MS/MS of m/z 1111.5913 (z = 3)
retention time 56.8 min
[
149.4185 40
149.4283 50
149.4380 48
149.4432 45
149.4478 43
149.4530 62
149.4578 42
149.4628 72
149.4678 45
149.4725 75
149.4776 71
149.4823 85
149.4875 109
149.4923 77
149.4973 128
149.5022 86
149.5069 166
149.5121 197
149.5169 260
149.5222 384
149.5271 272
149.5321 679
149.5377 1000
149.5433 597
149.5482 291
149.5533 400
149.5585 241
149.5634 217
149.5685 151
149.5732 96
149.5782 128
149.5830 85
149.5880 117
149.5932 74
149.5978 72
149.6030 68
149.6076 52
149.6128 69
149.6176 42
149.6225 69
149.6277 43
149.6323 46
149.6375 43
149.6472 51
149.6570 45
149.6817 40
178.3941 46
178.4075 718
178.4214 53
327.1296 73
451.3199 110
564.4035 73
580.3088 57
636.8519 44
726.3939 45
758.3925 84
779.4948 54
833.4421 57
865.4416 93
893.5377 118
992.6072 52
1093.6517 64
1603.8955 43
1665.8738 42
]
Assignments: 451.3199 (y1) | 564.4035 (y2) | 779.4948 (y4) | 893.5377 (y5) | 992.6072 (y6) | 1093.6517 (y7) | 1603.8955 (y13) | 580.3088 (b7++) | 636.8519 (b8++) | 758.3925 (b10++) | 865.4416 (b12++) | 1665.8738 (b12-CH4SO)
Proposed peptide: (+304.21)-LLHM(+15.99)ESQLQDVDPGGDLATVNSQLK(+304.21) (prob. 0.90)
Share of listed intensity explained: 9% | Backbone bonds with an ion: 10 of 24 | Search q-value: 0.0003 | Taxon: Homo sapiens | Measured neutral mass: 3331.752 Da | Residues the ladder does not order: L1-Q7, Q9-D10, V11-D12, P13-A18, S22-Q23

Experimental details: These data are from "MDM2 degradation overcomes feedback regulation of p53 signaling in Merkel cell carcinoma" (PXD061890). Sample species: Homo sapiens. Cells lysed in 8 M urea/EPPS, reduced (TCEP), alkylated (iodoacetamide), methanol-chloroform precipitated, trypsin digested, TMT labelled and fractionated; analysed on Orbitrap Fusion Lumos. Enzymatic digestion was performed using trypsin. Instrument used: Orbitrap Fusion Lumos. Fragmentation used: HCD.